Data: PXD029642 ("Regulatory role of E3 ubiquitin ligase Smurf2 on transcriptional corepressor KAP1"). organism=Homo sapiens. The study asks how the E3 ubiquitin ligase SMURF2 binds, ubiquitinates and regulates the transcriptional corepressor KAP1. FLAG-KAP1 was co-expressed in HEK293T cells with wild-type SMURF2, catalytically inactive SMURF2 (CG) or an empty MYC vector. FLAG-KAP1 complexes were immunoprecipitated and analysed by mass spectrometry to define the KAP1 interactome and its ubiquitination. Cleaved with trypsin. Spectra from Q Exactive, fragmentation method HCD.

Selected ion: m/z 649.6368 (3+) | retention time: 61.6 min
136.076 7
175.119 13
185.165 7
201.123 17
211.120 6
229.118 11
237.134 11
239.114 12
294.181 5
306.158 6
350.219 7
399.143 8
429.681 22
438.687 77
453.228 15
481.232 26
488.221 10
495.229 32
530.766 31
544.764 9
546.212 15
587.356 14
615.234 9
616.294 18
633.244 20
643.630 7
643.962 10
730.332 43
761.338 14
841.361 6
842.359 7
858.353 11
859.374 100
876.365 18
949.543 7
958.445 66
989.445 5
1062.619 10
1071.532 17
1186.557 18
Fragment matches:
| m/z | ion |
|---|---|
| 136.076 | immonium Y |
| 175.119 | y1 |
| 201.123 | internal-DI-CO |
| 229.118 | internal-DI |
| 239.114 | b2-H2O |
| 306.158 | y2 |
| 399.143 | b3-H2O |
| 429.681 | b7-H2O^2 |
| 438.687 | b7^2 |
| 453.228 | y3 |
| 495.229 | b8^2 |
| 544.764 | b9^2 |
| 546.212 | b4-H2O |
| 615.234 | b5-H2O |
| 616.294 | y4 |
| 633.244 | b5 |
| 643.630 | precursor-H2O^3 |
| 643.962 | precursor-NH3^3 |
| 730.332 | y5 |
| 761.338 | b6 |
| 841.361 | y6-H2O |
| 842.359 | y6-NH3 |
| 858.353 | b7-H2O |
| 859.374 | y6 |
| 876.365 | b7 |
| 958.445 | y7 |
| 989.445 | b8 |
| 1071.532 | y8 |
| 1186.557 | y9 |
Candidates, best first:
- QQC(+57.02)FS(-18.01)KDIVENYFMR, fair